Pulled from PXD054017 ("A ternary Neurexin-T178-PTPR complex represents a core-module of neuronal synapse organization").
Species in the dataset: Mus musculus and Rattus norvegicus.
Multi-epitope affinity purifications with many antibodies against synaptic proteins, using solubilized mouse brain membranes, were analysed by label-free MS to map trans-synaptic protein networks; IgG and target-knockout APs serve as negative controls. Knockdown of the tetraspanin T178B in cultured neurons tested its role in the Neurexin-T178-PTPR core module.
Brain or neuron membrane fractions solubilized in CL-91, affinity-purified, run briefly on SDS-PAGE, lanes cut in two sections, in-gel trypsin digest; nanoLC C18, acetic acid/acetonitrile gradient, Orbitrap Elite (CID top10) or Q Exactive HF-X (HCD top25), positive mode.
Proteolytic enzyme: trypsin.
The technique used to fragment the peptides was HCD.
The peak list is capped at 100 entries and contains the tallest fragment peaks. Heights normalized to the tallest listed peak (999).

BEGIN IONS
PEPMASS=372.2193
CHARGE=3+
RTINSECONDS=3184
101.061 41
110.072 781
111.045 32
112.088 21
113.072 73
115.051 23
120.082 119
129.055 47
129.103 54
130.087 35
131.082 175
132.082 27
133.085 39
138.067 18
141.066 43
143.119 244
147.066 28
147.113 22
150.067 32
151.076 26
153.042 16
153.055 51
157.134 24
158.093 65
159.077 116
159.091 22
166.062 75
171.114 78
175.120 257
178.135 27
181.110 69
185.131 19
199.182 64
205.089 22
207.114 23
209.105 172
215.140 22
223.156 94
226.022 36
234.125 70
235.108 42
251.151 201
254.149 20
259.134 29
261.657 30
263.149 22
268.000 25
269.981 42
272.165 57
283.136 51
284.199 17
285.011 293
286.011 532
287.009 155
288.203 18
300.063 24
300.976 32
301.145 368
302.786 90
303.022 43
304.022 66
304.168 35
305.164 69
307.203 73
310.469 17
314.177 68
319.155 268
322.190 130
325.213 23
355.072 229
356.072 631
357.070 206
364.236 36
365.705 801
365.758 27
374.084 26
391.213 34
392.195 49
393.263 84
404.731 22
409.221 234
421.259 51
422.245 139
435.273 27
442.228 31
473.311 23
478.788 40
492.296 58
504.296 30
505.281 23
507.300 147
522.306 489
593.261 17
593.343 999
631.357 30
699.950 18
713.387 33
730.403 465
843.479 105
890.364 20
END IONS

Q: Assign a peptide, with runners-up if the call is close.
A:
- TGLLHALSFR [secure, 99%]

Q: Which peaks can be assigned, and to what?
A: [(110.07, "imm H"), (112.09, "imm R-NH3"), (120.08, "imm F"), (131.08, "a2"), (141.07, "b2-H2O"), (143.12, "GL-CO internal"), (157.13, "AL-CO internal"), (158.09, "y1-NH3"), (159.08, "b2"), (171.11, "GL internal"), (175.12, "y1"), (181.11, "HA-CO internal"), (185.13, "AL internal"), (207.11, "SF-CO internal"), (209.11, "HA internal"), (223.16, "LH-CO internal"), (235.11, "SF internal"), (251.15, "LH internal"), (254.15, "b3-H2O"), (261.66, "b5++"), (272.17, "b3"), (284.20, "GLL internal"), (305.16, "y2-NH3"), (322.19, "y2"), (364.24, "LLH internal"), (365.71, "y6++"), (391.21, "y3-H2O"), (392.20, "y3-NH3"), (409.22, "y3"), (421.26, "GLLH internal"), (422.25, "y7++"), (435.27, "LLHA internal"), (478.79, "y8++"), (504.30, "b5-H2O"), (505.28, "y4-NH3"), (507.30, "y9++"), (522.31, "b5"), (593.34, "b6"), (730.40, "y6"), (843.48, "y7")]

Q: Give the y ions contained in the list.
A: y1, y2, y3, y6, y7, y8 and y9.

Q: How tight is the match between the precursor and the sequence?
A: Expected m/z 372.2171; deviation +5.9 ppm.

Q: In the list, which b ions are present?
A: b2, b3, b5 and b6.